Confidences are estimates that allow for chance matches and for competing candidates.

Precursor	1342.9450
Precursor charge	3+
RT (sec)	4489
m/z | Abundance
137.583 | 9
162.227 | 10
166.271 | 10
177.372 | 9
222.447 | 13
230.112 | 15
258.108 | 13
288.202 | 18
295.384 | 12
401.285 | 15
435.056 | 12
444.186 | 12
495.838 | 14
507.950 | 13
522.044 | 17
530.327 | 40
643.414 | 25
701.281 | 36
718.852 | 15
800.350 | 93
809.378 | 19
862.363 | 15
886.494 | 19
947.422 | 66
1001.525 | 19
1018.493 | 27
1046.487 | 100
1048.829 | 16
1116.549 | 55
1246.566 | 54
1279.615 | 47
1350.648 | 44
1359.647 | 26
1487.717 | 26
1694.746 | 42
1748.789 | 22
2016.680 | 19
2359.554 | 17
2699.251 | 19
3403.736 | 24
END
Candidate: DRGDQEVFVAELQEMQETQVDNDAYDDNEIEIIR (99%)
Elemental formula: C168H260N46O67S; Error: +1.5 ppm; Cleavages seen: 18 of 33; Stretches of unproven order: D1-D4, Q5-E6, A10-E11, E14-V20, D21-D23, N28-E29, I33-R34
Peak annotations: [(230.112, "int(TQ)"), (258.108, "int(QE)"), (288.202, "y2"), (401.285, "y3"), (444.186, "b4"), (530.327, "y4"), (643.414, "y5"), (701.281, "b6"), (800.350, "b7"), (886.494, "y7"), (947.422, "b8"), (1001.525, "y8"), (1018.493, "a9"), (1046.487, "b9"), (1116.549, "y9"), (1246.566, "b11"), (1279.615, "y10"), (1350.648, "y11"), (1359.647, "b12"), (1487.717, "b13"), (1694.746, "y14")]

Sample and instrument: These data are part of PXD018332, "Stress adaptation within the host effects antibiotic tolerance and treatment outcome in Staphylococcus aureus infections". The analysed material came from Staphylococcus aureus. Insoluble protein fraction digested with trypsin by microwave-assisted digestion (60°C, 30 min), dried, dissolved in 0.1% formic acid; nanoAcquity UPLC coupled to Q Exactive, HCD fragmentation. Sample conditions: extract: insoluble protein fraction, trypsin digest. Proteins were digested with trypsin. The data come from Q Exactive.